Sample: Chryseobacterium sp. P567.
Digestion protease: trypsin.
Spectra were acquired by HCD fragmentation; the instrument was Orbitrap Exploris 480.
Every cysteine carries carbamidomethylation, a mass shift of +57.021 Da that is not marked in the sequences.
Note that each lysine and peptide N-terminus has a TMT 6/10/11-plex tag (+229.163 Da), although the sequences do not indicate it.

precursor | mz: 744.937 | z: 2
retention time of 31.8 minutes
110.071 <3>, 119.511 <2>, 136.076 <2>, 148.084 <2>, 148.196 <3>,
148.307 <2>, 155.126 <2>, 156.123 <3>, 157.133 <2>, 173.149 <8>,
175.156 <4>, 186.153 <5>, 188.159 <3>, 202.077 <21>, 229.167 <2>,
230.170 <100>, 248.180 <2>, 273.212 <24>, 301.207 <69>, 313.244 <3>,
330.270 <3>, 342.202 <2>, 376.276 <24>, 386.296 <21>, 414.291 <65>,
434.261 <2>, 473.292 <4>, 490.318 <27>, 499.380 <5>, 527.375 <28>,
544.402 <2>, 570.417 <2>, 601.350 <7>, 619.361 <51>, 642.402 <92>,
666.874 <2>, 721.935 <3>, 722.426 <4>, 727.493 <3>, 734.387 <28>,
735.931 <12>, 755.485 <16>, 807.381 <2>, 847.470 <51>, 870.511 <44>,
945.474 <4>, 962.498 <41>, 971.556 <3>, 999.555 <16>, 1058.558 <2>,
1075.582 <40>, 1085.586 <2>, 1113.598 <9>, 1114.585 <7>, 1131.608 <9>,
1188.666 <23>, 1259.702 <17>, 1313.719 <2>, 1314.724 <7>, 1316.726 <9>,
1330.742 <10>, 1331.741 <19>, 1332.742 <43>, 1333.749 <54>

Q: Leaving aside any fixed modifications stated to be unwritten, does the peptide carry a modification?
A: None.

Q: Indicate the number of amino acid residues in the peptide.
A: 9 amino acid residues.

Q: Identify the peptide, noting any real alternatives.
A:
#1 AIIDIDENK, firm, 99%

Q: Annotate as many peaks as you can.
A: 230.17 is intact tag | 273.21 is a(1) | 301.21 is b(1) | 342.20 is IID internal | 376.28 is y(1) | 386.30 is a(2) | 414.29 is b(2) | 473.29 is y(2)-NH3 | 490.32 is y(2) | 499.38 is a(3) | 527.38 is b(3) | 601.35 is y(3)-H2O | 619.36 is y(3) | 642.40 is b(4) | 727.49 is a(5) | 734.39 is y(4) | 735.93 is precursor-H2O++ | 755.49 is b(5) | 847.47 is y(5) | 870.51 is b(6) | 945.47 is y(6)-NH3 | 962.50 is y(6) | 971.56 is a(7) | 999.56 is b(7) | 1058.56 is y(7)-NH3 | 1075.58 is y(7) | 1113.60 is b(8) | 1188.67 is y(8)

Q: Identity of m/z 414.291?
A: The peak at m/z 414.291 is the ion b(2), which here means the first 2 residues (AI), charge 1+.

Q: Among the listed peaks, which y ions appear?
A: y1, y2, y3, y4, y5, y6, y7 and y8.